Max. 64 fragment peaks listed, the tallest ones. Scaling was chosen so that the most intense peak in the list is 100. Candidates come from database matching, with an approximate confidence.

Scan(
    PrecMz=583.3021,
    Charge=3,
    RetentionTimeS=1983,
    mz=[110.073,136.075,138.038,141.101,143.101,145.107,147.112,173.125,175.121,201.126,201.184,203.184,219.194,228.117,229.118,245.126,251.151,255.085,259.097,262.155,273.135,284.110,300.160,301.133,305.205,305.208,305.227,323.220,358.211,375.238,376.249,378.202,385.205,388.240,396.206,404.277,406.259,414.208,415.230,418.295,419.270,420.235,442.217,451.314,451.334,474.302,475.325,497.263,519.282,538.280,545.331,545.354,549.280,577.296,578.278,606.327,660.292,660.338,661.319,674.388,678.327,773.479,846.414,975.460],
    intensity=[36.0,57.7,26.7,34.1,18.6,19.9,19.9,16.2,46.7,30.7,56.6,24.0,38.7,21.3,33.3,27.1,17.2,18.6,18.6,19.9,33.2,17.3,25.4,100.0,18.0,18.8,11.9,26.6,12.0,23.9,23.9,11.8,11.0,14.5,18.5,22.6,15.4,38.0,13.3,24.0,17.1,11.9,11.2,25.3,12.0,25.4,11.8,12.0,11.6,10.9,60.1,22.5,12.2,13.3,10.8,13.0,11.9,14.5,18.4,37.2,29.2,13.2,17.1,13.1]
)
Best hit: YHLYTPAEVEAVISR (confident, 99%)
Chemical formula: C80H122N20O24; Calculated mass: 1746.8941 Da; Matched intensity: 47%; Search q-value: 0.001; Neutral mass: 1746.884 Da; Residues whose order the peaks leave open: Y1-H2, Y4-T5, P6-A7
Fragment ions: 301.133 is b2 | 545.331 is y5 | 136.075 is imm Y | 175.121 is y1 | 414.208 is b3 | 674.388 is y6 | 110.073 is imm H | 229.118 is EV internal | 273.135 is a2 | 201.126 is IS internal | 678.327 is b5 | 245.126 is y2-NH3 | 474.302 is y4 | 375.238 is y3 | 262.155 is y2 | 396.206 is b3-H2O | 251.151 is HL internal | 846.414 is b7 | 577.296 is prec-H2O^3 | 975.460 is b8 | 358.211 is y3-NH3 | 378.202 is LYT internal

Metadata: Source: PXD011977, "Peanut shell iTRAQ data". The sample was prepared from Arachis hypogaea. The digestion used trypsin. Acquisition was done on TripleTOF 5600.